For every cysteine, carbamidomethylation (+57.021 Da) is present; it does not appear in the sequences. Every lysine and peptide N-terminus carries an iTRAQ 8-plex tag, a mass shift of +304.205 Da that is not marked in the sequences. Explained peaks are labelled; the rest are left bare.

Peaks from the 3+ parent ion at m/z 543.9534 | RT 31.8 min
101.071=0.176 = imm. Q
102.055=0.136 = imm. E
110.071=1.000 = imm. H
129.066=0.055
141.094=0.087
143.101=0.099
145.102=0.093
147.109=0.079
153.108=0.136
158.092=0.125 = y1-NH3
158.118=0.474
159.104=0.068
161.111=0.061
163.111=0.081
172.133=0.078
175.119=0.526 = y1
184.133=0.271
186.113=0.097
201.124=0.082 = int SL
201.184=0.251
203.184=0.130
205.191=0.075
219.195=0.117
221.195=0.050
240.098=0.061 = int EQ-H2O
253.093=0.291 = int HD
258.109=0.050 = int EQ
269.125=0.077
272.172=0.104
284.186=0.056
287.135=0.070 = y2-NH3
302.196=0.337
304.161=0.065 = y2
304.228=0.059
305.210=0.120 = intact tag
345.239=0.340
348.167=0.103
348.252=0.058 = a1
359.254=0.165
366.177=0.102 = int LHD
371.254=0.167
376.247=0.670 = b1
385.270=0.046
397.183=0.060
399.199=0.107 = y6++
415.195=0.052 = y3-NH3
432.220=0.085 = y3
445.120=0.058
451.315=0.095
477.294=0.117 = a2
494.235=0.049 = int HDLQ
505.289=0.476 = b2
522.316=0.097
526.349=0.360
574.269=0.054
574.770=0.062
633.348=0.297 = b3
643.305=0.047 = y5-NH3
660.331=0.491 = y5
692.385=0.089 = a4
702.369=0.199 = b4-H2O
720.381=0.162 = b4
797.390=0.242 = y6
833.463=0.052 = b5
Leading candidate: AEQSLHDLQER
ID confidence: 0.99
PTMs: only the fixed ones | Chemical formula: C61[13C]7H112N21[15N]O24 | Monoisotopic mass: 1628.8425 Da | Precursor mass error: -2.5 ppm | Measured neutral mass: 1628.838 Da | Order taken from the database: D7-L8

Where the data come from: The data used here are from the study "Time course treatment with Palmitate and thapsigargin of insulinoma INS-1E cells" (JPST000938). Derived from Rattus rattus. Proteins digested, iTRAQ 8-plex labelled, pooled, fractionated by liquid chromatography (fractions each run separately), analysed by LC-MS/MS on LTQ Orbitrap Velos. Conditions of this sample: material: INS-1E insulinoma cells; strain: INS-1E. Digestion protease: trypsin. Spectra were acquired by HCD fragmentation; the instrument was LTQ Orbitrap Velos.